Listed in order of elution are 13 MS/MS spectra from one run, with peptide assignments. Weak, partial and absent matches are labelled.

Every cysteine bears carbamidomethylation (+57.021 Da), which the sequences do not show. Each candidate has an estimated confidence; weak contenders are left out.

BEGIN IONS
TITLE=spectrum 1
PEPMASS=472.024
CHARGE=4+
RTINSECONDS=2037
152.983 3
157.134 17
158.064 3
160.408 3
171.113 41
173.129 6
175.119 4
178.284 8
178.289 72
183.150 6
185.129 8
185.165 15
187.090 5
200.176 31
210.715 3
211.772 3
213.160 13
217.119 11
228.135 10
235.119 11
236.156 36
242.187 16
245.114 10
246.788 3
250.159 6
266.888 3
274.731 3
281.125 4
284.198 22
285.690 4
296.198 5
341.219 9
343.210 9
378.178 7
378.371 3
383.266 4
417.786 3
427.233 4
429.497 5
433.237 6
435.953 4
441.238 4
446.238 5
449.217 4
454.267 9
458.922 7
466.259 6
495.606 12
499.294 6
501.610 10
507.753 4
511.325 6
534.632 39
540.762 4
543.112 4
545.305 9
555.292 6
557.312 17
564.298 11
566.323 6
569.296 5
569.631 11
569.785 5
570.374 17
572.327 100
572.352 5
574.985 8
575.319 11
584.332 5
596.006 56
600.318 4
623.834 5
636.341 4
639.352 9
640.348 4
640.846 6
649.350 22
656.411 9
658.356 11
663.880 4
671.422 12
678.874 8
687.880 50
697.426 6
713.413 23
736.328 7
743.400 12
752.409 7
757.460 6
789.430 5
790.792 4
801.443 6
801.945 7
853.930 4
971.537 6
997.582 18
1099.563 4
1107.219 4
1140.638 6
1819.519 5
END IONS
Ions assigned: 236.156 y4^2 | 570.374 y5 +V | 285.690 y5^2 | 671.422 y6 +T | 997.582 y10 | 499.294 y10^2 | 1140.638 y11 +E(+14.02) | 639.352 y12^2 +H | 687.880 y13^2 +P | 458.922 y13^3 | 501.610 y14^3 +Q | 801.443 y15^2 +V | 534.632 y15^3 | 572.327 y16^3 +L | 429.497 y16^4 | 596.006 y17^3 +A | 171.113 b2 +VA | 284.198 b3 +L | 383.266 b4 +V | 511.325 b5 +Q | 557.312 b11^2 | 658.356 b13^2 +TT | 678.874 y13-H2O^2 | 743.400 y14-NH3^2 | 649.350 b13-H2O^2 | 157.134 AL-CO internal | 185.129 AL internal | 185.165 LV-CO internal | 213.160 LV internal | 228.135 VQ internal | 235.119 PH internal | 281.125 HE(+14.02) internal | 341.219 LVQ internal | 378.178 PHE(+14.02) internal | 801.945 y15^2+i
Candidate: VALVQPHE(+14.02)PGATTVPARK
Probability correct: 90%

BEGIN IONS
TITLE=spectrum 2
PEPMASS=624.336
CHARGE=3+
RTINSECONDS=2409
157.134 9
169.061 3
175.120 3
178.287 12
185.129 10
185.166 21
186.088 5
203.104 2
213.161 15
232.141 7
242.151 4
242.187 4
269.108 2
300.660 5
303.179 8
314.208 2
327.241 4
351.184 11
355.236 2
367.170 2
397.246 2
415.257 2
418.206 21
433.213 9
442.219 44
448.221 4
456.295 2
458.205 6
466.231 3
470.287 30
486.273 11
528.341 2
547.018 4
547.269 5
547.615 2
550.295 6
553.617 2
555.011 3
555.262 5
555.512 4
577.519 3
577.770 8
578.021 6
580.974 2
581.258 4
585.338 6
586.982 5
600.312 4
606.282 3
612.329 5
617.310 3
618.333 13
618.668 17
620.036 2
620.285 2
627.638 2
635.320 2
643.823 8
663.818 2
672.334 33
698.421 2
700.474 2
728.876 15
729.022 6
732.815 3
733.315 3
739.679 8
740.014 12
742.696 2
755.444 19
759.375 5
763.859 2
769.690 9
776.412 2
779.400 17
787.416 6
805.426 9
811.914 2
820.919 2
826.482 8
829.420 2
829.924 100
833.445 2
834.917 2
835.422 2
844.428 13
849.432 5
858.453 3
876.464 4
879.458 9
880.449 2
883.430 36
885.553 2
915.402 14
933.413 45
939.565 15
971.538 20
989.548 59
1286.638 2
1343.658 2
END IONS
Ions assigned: -
Candidate: none found

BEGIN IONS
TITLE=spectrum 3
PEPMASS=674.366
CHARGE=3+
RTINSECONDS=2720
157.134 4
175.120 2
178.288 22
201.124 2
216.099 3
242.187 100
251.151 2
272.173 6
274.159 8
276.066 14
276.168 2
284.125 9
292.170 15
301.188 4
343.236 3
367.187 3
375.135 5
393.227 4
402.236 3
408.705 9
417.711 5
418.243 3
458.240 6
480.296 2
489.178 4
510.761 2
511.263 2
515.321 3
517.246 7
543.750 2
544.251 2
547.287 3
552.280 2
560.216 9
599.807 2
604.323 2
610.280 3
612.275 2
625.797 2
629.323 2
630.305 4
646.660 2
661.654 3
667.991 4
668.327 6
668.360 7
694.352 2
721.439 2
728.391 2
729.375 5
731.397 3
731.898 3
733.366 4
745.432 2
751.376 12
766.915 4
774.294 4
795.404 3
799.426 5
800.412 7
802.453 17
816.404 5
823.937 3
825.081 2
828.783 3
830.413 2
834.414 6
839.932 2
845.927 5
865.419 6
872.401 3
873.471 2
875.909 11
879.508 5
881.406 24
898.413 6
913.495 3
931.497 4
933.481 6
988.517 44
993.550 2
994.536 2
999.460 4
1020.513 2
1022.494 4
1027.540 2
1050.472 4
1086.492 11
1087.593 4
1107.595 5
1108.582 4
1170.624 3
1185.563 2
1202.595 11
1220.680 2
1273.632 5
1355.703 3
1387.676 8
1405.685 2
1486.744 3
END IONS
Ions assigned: 343.236 y3 +PVK | 480.296 y4 +H | 721.439 y6 +LQ | 879.508 y8 +GT | 993.550 y9 +N | 1107.595 y10 +N | 1220.680 y11 +L | 802.453 y15^2 | 839.932 b15^2 | 668.360 p-H2O^3
Candidate: RNM(+15.99)VNVALNNGTLQHPVK
Probability correct: 40%

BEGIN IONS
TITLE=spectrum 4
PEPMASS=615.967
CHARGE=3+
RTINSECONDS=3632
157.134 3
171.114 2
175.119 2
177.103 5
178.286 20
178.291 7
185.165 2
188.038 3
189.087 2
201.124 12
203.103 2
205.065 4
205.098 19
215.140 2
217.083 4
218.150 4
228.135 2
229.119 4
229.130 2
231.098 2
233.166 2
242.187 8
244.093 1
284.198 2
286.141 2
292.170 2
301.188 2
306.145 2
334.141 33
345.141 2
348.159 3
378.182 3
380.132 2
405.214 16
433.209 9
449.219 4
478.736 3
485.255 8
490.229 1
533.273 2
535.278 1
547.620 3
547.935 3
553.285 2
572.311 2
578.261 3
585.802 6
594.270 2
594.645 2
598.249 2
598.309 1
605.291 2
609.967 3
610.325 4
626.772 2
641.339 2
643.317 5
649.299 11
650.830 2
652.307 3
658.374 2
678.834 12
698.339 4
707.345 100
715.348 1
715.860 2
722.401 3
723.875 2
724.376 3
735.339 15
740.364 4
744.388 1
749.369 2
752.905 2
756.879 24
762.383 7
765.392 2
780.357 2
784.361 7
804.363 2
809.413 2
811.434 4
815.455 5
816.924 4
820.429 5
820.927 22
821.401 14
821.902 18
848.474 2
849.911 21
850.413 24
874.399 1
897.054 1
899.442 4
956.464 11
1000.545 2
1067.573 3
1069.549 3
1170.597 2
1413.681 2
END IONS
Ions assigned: -
Candidate: unknown

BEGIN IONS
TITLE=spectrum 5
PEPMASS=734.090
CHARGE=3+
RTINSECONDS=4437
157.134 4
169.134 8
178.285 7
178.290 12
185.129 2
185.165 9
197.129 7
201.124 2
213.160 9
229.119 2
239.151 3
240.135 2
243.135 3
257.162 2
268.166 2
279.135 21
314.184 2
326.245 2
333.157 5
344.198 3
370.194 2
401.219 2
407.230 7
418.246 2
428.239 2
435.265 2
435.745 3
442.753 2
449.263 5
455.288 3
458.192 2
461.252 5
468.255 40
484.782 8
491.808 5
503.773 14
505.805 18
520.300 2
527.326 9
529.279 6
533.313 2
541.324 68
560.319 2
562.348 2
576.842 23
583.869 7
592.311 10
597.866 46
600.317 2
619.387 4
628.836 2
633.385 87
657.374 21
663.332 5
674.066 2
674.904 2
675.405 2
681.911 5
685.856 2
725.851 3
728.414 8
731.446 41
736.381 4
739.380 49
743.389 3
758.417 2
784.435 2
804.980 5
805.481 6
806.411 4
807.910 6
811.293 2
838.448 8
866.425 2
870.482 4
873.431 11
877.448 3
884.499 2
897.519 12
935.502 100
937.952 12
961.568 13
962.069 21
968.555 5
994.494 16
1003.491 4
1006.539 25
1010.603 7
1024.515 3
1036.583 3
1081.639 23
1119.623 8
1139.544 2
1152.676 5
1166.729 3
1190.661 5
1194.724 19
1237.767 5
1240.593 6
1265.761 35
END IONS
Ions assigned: -
Candidate: no reliable match

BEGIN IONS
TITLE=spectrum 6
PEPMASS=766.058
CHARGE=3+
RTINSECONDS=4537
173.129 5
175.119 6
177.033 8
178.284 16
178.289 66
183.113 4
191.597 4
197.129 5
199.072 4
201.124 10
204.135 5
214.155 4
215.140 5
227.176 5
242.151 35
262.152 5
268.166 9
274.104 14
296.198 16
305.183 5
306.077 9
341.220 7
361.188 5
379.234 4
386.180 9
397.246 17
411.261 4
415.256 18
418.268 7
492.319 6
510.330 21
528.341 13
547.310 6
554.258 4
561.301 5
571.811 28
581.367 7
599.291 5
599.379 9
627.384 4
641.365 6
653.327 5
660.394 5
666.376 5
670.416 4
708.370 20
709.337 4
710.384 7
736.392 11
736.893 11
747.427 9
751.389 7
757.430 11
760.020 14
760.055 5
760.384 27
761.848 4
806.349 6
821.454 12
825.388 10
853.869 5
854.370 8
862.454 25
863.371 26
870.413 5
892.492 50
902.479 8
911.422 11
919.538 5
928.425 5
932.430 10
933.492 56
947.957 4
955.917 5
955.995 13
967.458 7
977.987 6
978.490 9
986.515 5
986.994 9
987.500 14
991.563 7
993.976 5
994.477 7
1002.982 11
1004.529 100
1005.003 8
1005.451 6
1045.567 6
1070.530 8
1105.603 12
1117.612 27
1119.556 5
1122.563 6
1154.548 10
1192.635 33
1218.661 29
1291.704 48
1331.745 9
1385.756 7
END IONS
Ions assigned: 175.119 y1 +R | 986.515 y8 | 571.811 y9^2 +R | 736.392 y12^2 +ITD | 955.995 y16^2 | 1070.530 y18^2 +ND | 386.180 b3 +RND | 599.291 b5 +VN | 825.388 b7 +PE | 1154.548 b10 +ITD | 947.957 b15^2 | 1005.003 y17-NH3^2 | 760.055 p-H2O^3 | 760.384 p-NH3^3 | 736.893 y12^2+i
Candidate: RNDVNPEITDRFE(+14.02)FFIGGR
Probability correct: 35%

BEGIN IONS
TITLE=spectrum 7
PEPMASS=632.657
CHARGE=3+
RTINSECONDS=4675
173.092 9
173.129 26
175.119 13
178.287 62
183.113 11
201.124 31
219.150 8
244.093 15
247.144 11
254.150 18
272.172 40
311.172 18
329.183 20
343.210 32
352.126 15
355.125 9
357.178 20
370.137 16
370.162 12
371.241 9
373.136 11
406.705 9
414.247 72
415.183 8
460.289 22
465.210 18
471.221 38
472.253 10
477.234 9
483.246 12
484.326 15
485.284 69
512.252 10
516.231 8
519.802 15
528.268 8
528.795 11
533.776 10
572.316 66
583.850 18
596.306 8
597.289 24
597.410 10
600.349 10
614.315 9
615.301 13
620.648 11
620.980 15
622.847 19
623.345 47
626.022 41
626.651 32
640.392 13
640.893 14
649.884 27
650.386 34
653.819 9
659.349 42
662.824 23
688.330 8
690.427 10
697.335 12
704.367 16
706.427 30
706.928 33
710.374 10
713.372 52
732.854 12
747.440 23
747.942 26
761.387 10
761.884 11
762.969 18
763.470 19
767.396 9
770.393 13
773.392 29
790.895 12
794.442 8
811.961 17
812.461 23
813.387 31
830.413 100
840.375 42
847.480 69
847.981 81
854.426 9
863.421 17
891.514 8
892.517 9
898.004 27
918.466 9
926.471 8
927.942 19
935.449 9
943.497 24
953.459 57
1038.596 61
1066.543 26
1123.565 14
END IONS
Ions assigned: 175.119 y1 +R | 272.172 y2 +P | 343.210 y3 +A | 414.247 y4 +A | 485.284 y5 +A | 572.316 y6 +S | 659.349 y7 +S | 773.392 y8 +N | 830.413 y9 +G | 943.497 y10 +L | 472.253 y10^2 | 528.795 y11^2 +L | 713.372 y14^2 +PE(+14.02)E | 770.393 y15^2 +N | 244.093 b3 +ADG | 357.178 b4 +I | 471.221 b5 +N | 840.375 b8 +PE(+14.02)E | 953.459 b9 +L | 1066.543 b10 +L | 1123.565 b11 +G | 813.387 y9-NH3 | 406.705 y9-H2O^2 | 926.471 y10-NH3 | 704.367 y14-H2O^2 | 761.387 y15-H2O^2 | 761.884 y15-NH3^2 | 935.449 b9-H2O | 329.183 a4 | 626.651 p-H2O^3 | 311.172 AAAP internal | 370.162 PE(+14.02)E internal | 483.246 PE(+14.02)EL internal
Candidate: ADGINPE(+14.02)ELLGNSSAAAPR
Probability correct: 45%
Not ruled out: ADGINPEE(+14.02)LLGNSSAAAPR, 45%
Too few site-determining ions to place the modification firmly.

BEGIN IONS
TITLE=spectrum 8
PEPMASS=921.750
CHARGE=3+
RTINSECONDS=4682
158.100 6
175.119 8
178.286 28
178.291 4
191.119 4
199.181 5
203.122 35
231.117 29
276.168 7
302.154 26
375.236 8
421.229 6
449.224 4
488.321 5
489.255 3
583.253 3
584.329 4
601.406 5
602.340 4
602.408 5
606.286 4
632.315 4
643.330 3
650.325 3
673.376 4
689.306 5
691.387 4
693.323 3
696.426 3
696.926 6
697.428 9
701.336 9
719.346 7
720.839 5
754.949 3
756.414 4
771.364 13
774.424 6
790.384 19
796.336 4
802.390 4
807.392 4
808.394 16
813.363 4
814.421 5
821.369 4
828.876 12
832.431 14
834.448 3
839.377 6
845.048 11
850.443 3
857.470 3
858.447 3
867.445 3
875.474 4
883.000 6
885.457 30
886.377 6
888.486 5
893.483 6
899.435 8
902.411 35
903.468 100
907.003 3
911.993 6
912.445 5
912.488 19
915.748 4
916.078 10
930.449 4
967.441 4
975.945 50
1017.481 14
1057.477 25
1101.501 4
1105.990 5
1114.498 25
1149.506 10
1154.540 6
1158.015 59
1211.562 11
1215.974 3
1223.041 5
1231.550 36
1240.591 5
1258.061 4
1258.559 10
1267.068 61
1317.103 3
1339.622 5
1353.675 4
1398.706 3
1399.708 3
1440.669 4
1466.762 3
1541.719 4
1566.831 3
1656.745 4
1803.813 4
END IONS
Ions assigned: 175.119 y1 +R | 375.236 y3 +TV | 689.306 y6 +N(-17.03)GC | 802.390 y7 +I | 930.449 y8 +Q | 1017.481 y9 +S | 1154.540 y10 +H | 1211.562 y11 +G | 606.286 y11^2 | 1339.622 y12 +Q | 1440.669 y13 +T | 720.839 y13^2 | 1541.719 y14 +T | 771.364 y14^2 | 1656.745 y15 +D | 828.876 y15^2 | 1803.813 y16 +F | 902.411 y16^2 | 975.945 y17^2 +F | 1057.477 y18^2 +Y | 1114.498 y19^2 +N | 1158.015 y20^2 +S | 1231.550 y21^2 +F | 821.369 y21^3 | 1267.068 y22^2 +A | 845.048 y22^3 | 231.117 b2 +MV | 302.154 b3 +A | 449.224 b4 +F | 813.363 b7 +SNY | 912.445 y8-H2O | 967.441 y17-NH3^2 | 1149.506 y20-NH3^2 | 1223.041 y21-NH3^2 | 1258.061 y22-H2O^2 | 1258.559 y22-NH3^2 | 796.336 b7-NH3 | 1105.990 b20-H2O^2 | 203.122 a2 | 421.229 a4 | 915.748 p-H2O^3 | 916.078 p-NH3^3
Candidate: MVAFSNYFFDTTQGHSQIN(-17.03)GCTVR
Probability correct: 70%

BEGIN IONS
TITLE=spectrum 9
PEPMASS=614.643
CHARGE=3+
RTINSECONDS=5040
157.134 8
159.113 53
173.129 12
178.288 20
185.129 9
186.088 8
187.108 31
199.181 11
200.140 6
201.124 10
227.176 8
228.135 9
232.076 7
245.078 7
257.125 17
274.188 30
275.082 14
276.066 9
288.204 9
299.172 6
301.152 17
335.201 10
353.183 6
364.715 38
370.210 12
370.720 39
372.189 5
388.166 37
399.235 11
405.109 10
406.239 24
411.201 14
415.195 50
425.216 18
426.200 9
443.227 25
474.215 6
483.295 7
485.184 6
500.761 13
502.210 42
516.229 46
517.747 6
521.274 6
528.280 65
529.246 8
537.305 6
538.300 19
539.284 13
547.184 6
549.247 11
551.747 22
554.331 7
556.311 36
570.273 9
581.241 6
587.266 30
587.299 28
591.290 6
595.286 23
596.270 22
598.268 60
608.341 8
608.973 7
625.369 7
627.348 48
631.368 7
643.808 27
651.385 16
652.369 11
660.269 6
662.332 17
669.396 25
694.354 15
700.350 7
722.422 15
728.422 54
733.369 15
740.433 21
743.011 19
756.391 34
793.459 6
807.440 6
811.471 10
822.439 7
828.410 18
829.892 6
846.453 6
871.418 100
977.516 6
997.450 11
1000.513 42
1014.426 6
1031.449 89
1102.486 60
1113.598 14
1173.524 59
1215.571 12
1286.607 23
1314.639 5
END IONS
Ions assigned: 301.152 y3 +N(-17.03)GK | 415.195 y4 +N | 528.280 y5 +L | 627.348 y6 +V | 756.391 y7 +E | 871.418 y8 +D | 1031.449 y9 +C | 516.229 y9^2 | 1102.486 y10 +A | 551.747 y10^2 | 1173.524 y11 +A | 587.266 y11^2 | 1286.607 y12 +I | 643.808 y12^2 | 700.350 y13^2 +I | 828.410 y16^2 +ANA | 187.108 b2 +SV | 372.189 b4 +AN | 443.227 b5 +A | 556.311 b6 +I | 669.396 b7 +I | 740.433 b8 +A | 811.471 b9 +A | 1215.571 b12 +CDE | 1314.639 b13 +V | 1014.426 y9-NH3 | 425.216 b5-H2O | 426.200 b5-NH3 | 538.300 b6-H2O | 539.284 b6-NH3 | 651.385 b7-H2O | 652.369 b7-NH3 | 722.422 b8-H2O | 793.459 b9-H2O | 159.113 a2 | 608.973 p-NH3^3 | 157.134 AI-CO internal | 185.129 AI internal | 186.088 AN internal | 199.181 II-CO internal | 200.140 LN-CO internal | 227.176 II internal | 228.135 LN internal | 232.076 AC internal | 245.078 DE internal | 257.125 ANA internal | 276.066 CD internal | 299.172 NAI internal | 370.210 ANAI internal | 405.109 CDE internal
Candidate: SVANAIIAACDEVLNN(-17.03)GK
Probability correct: 60%
Not ruled out: SVANAIIAACDEVLN(-17.03)NGK, 15%
Too few site-determining ions to place the modification firmly.

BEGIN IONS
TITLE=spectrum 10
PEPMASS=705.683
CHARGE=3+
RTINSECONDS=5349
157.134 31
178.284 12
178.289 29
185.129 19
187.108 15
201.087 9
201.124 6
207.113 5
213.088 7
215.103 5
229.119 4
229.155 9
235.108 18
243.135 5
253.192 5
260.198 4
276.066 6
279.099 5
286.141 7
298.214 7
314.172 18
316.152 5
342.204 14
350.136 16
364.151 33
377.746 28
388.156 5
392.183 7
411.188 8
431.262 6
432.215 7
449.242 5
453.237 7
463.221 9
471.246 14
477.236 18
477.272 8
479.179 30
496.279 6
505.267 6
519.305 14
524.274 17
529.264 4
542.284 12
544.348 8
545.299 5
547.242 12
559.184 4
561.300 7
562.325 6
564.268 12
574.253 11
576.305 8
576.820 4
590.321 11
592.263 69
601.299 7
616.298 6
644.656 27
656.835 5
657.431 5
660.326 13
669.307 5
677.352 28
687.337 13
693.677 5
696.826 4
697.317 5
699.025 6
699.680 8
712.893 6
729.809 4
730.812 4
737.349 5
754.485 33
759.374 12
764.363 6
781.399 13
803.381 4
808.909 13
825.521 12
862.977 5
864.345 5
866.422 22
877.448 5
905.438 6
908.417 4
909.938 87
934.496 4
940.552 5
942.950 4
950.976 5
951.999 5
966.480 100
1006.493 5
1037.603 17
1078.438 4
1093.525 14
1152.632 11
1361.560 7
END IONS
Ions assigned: 431.262 y3 +LE(+14.02)R | 544.348 y4 +I | 657.431 y5 +I | 754.485 y6 +P | 377.746 y6^2 | 825.521 y7 +A | 940.552 y8 +D | 1037.603 y9 +P | 519.305 y9^2 | 1152.632 y10 +D | 576.820 y10^2 | 656.835 y11^2 +C | 950.976 y17^2 | 215.103 b2 +DV | 316.152 b3 +T | 803.381 b8 | 1078.438 b10 +CD | 1361.560 b13 +PDA | 187.108 a2 | 699.680 p-H2O^3
Candidate: DVTTGDTLCDPDAPIILE(+14.02)R
Probability correct: 85%

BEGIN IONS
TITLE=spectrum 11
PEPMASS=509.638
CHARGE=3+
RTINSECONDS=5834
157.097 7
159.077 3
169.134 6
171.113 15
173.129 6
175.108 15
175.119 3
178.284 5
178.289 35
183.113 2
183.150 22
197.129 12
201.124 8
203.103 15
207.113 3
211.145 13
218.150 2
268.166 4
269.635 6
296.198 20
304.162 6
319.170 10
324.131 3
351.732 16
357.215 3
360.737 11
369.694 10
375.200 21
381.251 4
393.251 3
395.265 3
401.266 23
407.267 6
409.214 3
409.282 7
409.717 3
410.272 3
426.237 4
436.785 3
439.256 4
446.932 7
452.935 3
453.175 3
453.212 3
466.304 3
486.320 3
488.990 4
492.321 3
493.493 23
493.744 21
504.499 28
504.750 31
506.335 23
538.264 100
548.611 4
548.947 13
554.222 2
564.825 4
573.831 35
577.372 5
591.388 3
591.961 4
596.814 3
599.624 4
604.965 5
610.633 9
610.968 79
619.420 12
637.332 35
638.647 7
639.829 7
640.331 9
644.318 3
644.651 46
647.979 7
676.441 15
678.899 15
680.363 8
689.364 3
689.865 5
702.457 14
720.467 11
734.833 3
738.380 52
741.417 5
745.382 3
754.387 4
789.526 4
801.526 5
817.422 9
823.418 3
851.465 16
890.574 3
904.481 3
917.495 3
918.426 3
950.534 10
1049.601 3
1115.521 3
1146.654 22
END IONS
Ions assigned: -
Candidate: no peptide assigned

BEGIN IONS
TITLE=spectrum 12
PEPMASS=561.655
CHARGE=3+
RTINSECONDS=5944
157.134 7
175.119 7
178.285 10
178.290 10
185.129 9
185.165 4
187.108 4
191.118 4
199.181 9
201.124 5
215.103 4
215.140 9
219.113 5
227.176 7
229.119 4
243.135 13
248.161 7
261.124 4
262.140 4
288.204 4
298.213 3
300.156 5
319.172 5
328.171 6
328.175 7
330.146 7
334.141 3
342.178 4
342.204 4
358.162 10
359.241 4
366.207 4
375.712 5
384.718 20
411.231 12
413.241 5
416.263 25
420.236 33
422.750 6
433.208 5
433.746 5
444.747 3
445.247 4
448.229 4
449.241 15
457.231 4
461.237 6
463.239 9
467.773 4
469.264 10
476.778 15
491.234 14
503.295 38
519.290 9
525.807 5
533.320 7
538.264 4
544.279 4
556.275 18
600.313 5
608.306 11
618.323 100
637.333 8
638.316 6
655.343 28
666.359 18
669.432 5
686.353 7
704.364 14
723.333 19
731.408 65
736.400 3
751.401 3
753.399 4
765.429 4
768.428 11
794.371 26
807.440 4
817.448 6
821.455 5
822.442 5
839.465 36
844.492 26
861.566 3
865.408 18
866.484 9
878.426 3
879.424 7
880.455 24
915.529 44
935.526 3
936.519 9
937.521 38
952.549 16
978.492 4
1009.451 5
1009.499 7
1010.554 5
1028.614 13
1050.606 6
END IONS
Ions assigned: 175.119 y1 +R | 288.204 y2 +L | 359.241 y3 +A | 416.263 y4 +G | 503.295 y5 +S | 618.323 y6 +D | 731.408 y7 +L | 366.207 y7^2 | 844.492 y8 +L | 422.750 y8^2 | 915.529 y9 +A | 1028.614 y10 +I | 215.103 b2 +E(+14.02)A | 556.275 b5 +VNQ | 655.343 b6 +V | 768.428 b7 +I | 839.465 b8 +A | 952.549 b9 +L | 600.313 y6-H2O | 538.264 b5-H2O | 637.333 b6-H2O | 638.316 b6-NH3 | 751.401 b7-NH3 | 821.455 b8-H2O | 822.442 b8-NH3 | 935.526 b9-NH3 | 187.108 a2 | 157.134 IA-CO internal | 185.129 IA internal | 199.181 LL-CO internal | 201.124 LD-CO internal | 227.176 LL internal | 229.119 LD internal | 298.213 IAL internal | 342.178 VNQ internal | 342.204 LLD internal | 413.241 ALLD internal
Candidate: E(+14.02)AVNQVIALLDSGALR
Probability correct: 80%

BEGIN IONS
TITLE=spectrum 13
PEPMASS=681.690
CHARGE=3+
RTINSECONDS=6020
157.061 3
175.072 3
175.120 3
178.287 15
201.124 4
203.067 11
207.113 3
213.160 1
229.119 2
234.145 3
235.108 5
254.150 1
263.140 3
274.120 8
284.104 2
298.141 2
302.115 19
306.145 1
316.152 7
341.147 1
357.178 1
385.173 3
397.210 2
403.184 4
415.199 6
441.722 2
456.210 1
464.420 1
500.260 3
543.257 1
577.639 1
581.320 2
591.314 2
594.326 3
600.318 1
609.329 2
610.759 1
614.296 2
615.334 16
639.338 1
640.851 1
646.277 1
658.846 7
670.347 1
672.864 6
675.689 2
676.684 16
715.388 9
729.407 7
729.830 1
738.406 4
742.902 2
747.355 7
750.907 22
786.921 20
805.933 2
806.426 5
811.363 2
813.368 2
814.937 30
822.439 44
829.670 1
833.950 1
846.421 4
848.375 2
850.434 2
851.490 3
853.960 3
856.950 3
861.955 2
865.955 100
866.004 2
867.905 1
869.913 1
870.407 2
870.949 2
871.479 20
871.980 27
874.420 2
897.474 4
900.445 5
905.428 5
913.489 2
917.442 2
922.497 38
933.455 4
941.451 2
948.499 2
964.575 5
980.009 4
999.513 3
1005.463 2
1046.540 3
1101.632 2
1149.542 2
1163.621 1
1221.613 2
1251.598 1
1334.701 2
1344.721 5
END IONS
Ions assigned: 175.120 y1 +R | 594.326 y10^2 | 658.846 y11^2 +E | 715.388 y12^2 +I | 750.907 y13^2 +A | 814.937 y14^2 +Q | 871.479 y15^2 +L | 581.320 y15^3 | 302.115 b2 +DW | 415.199 b3 +L | 543.257 b4 +Q | 614.296 b5 +A | 805.933 y14-H2O^2 | 806.426 y14-NH3^2 | 284.104 b2-H2O | 274.120 a2 | 675.689 p-H2O^3 | 298.141 ESV-H2O internal | 316.152 ESV internal | 871.980 y15^2+i
Candidate: DWLQAIESVIRE(+14.02)EGVER
Probability correct: 10%
Not ruled out: DWLQAIESVIREE(+14.02)GVER, 10%; DWLQAIESVIREEGVE(+14.02)R, 10%; DWLQAIESVIR(+14.02)EEGVER, 5%
Too few site-determining ions to place the modification firmly.

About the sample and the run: Organism of origin: Escherichia coli. Sample conditions: fraction: peptide SEC fraction 9. Protease for the digest: trypsin. Precursors were fragmented using HCD; instrument: Orbitrap Fusion Lumos.